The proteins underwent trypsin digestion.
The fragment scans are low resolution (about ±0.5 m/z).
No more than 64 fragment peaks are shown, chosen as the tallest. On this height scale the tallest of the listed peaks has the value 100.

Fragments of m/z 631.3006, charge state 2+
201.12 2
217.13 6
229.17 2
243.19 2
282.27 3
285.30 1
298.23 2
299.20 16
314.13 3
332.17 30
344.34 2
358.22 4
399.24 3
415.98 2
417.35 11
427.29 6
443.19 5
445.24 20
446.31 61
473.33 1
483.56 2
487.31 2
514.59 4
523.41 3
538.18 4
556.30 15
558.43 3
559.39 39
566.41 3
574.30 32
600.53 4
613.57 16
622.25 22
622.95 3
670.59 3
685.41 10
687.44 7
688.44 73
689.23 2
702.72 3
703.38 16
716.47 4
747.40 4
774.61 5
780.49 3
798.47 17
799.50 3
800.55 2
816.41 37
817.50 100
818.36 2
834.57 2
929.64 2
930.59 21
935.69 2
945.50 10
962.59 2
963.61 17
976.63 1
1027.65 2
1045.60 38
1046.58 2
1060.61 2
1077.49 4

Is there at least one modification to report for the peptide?
Yes, this peptide has a heavy SILAC label on R10.

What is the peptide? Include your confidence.
TDDLEELFNR(+10), probability 99%

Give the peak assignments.
299.20 = y2; 446.31 = y3; 559.39 = y4; 688.44 = y5; 817.50 = y6; 930.59 = y7; 1045.60 = y8; 523.41 = y8 2+; 217.13 = b2; 332.17 = b3; 445.24 = b4; 574.30 = b5; 703.38 = b6; 816.41 = b7; 963.61 = b8; 1077.49 = b9; 282.27 = y2-NH3; 314.13 = b3-H2O; 427.29 = b4-H2O; 556.30 = b5-H2O; 685.41 = b6-H2O; 798.47 = b7-H2O; 945.50 = b8-H2O; 417.35 = a4; 622.25 = p-H2O 2+; 818.36 = y6 isotope; 1046.58 = y8 isotope

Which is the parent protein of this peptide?
Putative phosphoesterase NWMN_0885 (NWMN_0885, A6QFM5), residues 89 to 98.

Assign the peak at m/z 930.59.
The peak at m/z 930.59 is the ion y7, which here means the last 7 residues (LEELFNR), charge 1+.

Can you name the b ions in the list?
b2, b3, b4, b5, b6, b7, b8 and b9.

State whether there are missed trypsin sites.
It has none.